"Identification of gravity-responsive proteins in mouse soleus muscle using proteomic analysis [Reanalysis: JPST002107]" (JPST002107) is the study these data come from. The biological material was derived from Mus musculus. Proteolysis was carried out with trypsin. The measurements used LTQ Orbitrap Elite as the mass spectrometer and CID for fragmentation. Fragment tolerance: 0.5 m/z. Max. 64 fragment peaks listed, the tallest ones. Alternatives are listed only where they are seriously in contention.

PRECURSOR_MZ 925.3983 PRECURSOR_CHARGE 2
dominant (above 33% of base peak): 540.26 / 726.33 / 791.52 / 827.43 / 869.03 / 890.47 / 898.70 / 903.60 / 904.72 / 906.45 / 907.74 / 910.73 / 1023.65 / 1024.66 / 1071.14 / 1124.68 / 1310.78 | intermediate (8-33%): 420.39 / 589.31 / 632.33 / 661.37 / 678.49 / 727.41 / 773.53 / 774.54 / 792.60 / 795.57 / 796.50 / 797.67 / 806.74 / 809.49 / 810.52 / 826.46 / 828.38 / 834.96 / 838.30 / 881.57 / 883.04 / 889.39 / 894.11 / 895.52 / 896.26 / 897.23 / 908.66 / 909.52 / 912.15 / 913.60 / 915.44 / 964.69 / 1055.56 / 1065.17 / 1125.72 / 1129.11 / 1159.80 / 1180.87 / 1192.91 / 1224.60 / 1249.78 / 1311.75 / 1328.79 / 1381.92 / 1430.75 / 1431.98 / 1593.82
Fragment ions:
m/z 540.26: y5+
m/z 726.33: y6+ +W
m/z 827.43: y7+ +T
m/z 1055.56: y9+ +EV
m/z 1430.75: y12+ +PDY
m/z 1593.82: y13+ +Y
m/z 420.39: b3+ +[+57.0215]-AKY
m/z 632.33: b5+ +PD
m/z 795.57: b6+ +Y
m/z 1023.65: b8+ +EV
m/z 1124.68: b9+ +T
m/z 1310.78: b10+ +W
m/z 1381.92: b11+ +A
m/z 806.74: b13++ +DD
m/z 809.49: y7-H2O+
m/z 727.41: y6+ 13C
m/z 828.38: y7+ 13C
m/z 1024.66: b8+ 13C
m/z 1125.72: b9+ 13C
m/z 1311.75: b10+ 13C
Peptide: [+57.0215]-AKYPDYEVTWADDGY
Certainty: 60%
Other contenders: AK[+57.0215]YPDYEVTWADDGY (10%)
The doubt is over which residue is modified.
Neutral mass: 1848.782 Da